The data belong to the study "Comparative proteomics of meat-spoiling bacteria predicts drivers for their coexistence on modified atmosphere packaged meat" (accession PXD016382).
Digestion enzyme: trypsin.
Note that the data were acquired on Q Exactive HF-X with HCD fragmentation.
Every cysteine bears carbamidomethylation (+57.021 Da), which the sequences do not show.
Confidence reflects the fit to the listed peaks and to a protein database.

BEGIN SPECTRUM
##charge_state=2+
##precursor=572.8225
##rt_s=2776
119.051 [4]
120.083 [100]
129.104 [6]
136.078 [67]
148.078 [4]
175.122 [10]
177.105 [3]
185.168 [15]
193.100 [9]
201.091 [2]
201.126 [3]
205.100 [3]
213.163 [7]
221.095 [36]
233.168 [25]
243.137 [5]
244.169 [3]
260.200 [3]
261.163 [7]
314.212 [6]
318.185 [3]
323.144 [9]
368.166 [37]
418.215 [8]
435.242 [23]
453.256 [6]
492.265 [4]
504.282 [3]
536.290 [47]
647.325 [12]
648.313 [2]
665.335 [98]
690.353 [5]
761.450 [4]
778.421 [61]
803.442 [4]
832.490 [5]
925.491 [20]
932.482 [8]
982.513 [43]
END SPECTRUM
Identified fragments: y1 (175.122) | y6 (690.353) | y8 (932.482) | b2 (213.163) | a2 (185.168) | a3 (314.212)
Rank 1: VIELSIDEAR (highly likely)
Mods: none; Molecular formula: C49H85N13O18; Calculated mass: 1143.6136 Da; Matched intensity: 7%; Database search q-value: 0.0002; Observed mass: 1143.630 Da